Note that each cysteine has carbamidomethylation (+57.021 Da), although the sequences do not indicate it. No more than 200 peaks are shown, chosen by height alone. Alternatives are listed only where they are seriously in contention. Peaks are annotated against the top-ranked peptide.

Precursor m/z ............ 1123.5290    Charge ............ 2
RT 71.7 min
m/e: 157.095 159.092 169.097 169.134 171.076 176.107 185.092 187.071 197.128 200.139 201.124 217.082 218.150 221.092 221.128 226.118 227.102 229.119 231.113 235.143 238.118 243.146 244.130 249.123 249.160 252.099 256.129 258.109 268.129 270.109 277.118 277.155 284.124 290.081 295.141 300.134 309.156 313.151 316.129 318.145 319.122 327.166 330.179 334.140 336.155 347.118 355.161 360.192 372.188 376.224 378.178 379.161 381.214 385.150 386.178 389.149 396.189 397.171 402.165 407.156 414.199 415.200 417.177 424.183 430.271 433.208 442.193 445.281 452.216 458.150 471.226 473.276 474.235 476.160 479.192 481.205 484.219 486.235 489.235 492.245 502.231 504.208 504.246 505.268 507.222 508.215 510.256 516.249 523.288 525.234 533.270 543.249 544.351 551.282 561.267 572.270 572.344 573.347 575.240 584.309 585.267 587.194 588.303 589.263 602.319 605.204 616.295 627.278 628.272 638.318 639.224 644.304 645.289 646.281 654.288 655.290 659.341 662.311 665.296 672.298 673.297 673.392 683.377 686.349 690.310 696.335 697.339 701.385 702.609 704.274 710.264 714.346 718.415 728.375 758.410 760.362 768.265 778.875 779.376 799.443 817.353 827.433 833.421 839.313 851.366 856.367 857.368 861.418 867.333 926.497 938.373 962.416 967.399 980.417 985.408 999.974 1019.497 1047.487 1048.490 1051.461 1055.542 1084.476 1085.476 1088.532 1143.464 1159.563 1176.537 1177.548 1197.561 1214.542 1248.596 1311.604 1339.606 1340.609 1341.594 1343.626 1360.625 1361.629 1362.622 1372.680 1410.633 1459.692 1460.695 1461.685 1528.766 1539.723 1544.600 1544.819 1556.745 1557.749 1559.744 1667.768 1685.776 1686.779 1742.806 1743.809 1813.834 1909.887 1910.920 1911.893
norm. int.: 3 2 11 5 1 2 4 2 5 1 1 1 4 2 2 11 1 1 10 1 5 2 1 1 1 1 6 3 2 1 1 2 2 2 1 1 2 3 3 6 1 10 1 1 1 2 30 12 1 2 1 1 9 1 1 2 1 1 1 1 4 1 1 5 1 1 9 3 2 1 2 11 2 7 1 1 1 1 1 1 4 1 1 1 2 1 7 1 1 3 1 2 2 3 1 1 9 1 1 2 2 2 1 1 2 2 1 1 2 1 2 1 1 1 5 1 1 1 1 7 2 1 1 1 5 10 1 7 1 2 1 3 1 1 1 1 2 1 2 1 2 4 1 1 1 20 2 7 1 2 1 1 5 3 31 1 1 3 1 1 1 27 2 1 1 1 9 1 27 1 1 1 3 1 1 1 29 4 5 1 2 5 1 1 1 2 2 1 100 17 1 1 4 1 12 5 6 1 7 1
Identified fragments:
- 218.150: y2 +AK
- 381.214: y3 +Y
- 510.256: y4 +E
- 696.335: y5 +W
- 856.367: y6 +C
- 985.408: y7 +E
- 1084.476: y8 +V
- 1197.561: y9 +L
- 1360.625: y10 +Y
- 1459.692: y11 +V
- 1556.745: y12 +P
- 778.875: y12++
- 1685.776: y13 +E
- 1742.806: y14 +G
- 1813.834: y15 +A
- 249.123: b2 +FT
- 336.155: b3 +S
- 433.208: b4 +P
- 504.246: b5 +A
- 561.267: b6 +G
- 690.310: b7 +E
- 200.139: y2-H2O
- 201.124: y2-NH3
- 492.245: y4-H2O
- 967.399: y7-H2O
- 1539.723: y12-NH3
- 1667.768: y13-H2O
- 231.113: b2-H2O
- 318.145: b3-H2O
- 486.235: b5-H2O
- 672.298: b7-H2O
- 1372.680: b13-H2O
- 221.128: a2
- 533.270: a6
- 662.311: a7
- 157.095: int SP-CO
- 169.097: int PA
- 169.134: int PV-CO
- 185.092: int SP
- 187.071: int GE
- 197.128: int PV
- 226.118: int PAG
- 227.102: int EP
- 229.119: int VE
- 238.118: int SPA-H2O
- 249.160: int YL-CO
- 256.129: int SPA
- 258.109: int AGE
- 277.155: int YL
- 284.124: int GEP
- 290.081: int EC
- 313.151: int SPAG
- 316.129: int WE
- 319.122: int CW-CO
- 347.118: int CW
- 355.161: int PAGE
- 360.192: int PVY
- 376.224: int VYL
- 389.149: int VEC
- 452.216: int PAGEP
- 458.150: int ECW-H2O
- 473.276: int PVYL
- 476.160: int ECW
- 479.192: int WEY
- 489.235: int EPVY
- 502.231: int LVEC
- 505.268: int YLVE
- 551.282: int PAGEPV
- 572.344: int PVYLV
- 605.204: int ECWE
- 639.224: int CWEY
- 701.385: int PVYLVE
- 159.092: imm W
- 573.347: int PVYLV isotope
- 673.297: b7-H2O isotope
- 697.339: y5 isotope
- 857.368: y6 isotope
- 1085.476: y8 isotope
- 1361.629: y10 isotope
- 1362.622: y10 2nd isotope
- 1460.695: y11 isotope
- 1557.749: y12 isotope
- 1686.779: y13 isotope
- 1743.809: y14 isotope
First choice: FTSPAGEPVYLVECWEYAK
Reliability: 99%
Chemical formula: C105H148N22O31S | Share of listed intensity explained: 75% | Residues whose order the peaks leave open: F1-T2, A18-K19

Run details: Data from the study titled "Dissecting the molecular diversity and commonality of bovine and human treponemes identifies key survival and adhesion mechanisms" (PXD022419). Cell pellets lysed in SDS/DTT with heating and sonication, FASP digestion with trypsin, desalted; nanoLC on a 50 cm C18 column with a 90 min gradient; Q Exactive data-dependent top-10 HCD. Conditions of this sample: organism: Treponema phagedenis; material: cell pellet. Digestion of the proteins employed trypsin. The mass spectrometer used for acquisition was Q Exactive.